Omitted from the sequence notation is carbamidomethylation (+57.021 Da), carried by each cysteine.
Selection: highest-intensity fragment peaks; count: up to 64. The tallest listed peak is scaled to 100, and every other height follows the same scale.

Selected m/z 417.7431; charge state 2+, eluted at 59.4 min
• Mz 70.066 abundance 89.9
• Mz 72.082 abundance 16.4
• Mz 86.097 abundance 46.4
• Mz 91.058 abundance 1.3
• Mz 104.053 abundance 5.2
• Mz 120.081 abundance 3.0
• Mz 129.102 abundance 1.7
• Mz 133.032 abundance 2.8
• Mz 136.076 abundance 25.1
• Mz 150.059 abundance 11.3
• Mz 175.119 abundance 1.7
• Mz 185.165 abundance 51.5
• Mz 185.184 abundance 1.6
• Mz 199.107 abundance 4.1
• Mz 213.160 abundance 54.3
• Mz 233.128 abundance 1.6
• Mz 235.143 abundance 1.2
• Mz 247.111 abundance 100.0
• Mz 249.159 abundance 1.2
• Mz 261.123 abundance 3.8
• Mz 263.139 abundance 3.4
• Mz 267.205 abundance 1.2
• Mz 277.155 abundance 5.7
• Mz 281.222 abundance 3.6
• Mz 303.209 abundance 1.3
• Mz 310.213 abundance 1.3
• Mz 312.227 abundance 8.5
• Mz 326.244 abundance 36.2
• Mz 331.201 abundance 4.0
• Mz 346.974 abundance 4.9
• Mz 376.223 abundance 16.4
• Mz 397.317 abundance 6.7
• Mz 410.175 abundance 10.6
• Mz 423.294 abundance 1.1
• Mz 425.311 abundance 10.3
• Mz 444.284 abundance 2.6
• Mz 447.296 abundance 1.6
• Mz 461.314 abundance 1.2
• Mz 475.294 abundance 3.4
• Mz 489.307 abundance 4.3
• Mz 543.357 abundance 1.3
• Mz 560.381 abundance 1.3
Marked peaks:
| m/z | ion |
|---|---|
| 70.066 | immonium P |
| 72.082 | immonium V |
| 86.097 | immonium L/I |
| 104.053 | immonium M |
| 136.076 | immonium Y |
| 150.059 | y1 |
| 185.165 | a2 |
| 213.160 | b2 |
| 233.128 | YP-CO internal |
| 235.143 | VY-CO internal |
| 247.111 | y2 |
| 261.123 | YP internal |
| 263.139 | VY internal |
| 312.227 | VLV internal |
| 326.244 | b3 |
| 376.223 | LVY internal |
| 397.317 | a4 |
| 410.175 | y3 |
| 425.311 | b4 |
| 475.294 | VLVY internal |
Candidate peptides: {"LVLVYPM": "very likely, 90%"}
Chemical formula: C41H67N7O9S; Calculated mass: 833.4721 Da; Share of listed intensity explained: 90%; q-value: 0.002; From protein: Anti-oxydant protein, AhpC/TSA family (FRAAL0302, Q0RTW8); Position in protein: 144-150

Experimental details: Sample from Frankia alni ACN14a. The sample: strain: ACN14a. Cleaved with trypsin. These spectra were measured on Q Exactive.